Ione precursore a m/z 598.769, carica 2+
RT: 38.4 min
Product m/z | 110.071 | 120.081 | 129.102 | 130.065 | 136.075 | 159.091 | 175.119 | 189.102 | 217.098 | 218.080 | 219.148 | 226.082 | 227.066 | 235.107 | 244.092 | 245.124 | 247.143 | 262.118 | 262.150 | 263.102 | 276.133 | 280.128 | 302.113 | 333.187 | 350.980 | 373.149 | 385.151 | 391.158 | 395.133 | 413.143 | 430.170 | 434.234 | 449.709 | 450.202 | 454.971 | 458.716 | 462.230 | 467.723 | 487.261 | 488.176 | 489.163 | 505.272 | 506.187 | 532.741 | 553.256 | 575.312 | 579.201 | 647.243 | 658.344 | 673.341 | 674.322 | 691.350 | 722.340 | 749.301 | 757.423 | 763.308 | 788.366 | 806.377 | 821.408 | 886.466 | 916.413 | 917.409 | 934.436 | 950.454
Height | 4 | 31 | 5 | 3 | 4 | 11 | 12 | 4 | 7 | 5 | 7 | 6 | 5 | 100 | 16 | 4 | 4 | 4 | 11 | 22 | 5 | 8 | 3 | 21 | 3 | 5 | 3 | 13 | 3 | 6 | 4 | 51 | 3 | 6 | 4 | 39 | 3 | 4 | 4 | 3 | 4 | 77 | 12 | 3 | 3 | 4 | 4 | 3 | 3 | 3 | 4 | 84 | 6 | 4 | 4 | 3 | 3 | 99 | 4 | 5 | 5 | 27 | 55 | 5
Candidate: N(+0.98)FQDWATASR
Conf.: 0.99
PTMs: deamidation on N1 | Chemical formula: C52H73N15O18 | Share of listed intensity explained: 83% | Bond coverage: 8 of 9 | Source protein: Corticosteroid-binding globulin (SERPINA6, P08185) | Species: Homo sapiens
Peak identities: imm(F) 120.08, imm(W) 159.09, y1 175.12, a2 235.11, internal QD 244.09, y2-NH3 245.12, y2 262.15, b2 263.10, internal FQ 276.13, internal DW 302.11, y3 333.19, b3-H2O 373.15, b3 391.16, internal QDW 430.17, y4 434.23, y8-H2O^2 458.72, y8^2 467.72, y5-H2O 487.26, b4-H2O 488.18, b4-NH3 489.16, y5 505.27, b4 506.19, y9-NH3^2 532.74, y6-H2O 673.34, y6-NH3 674.32, y6 691.35, b6 763.31, y7-H2O 788.37, y7 806.38, y8-NH3 917.41, y8 934.44

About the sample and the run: Biological source: Homo sapiens. The fragments were produced by HCD.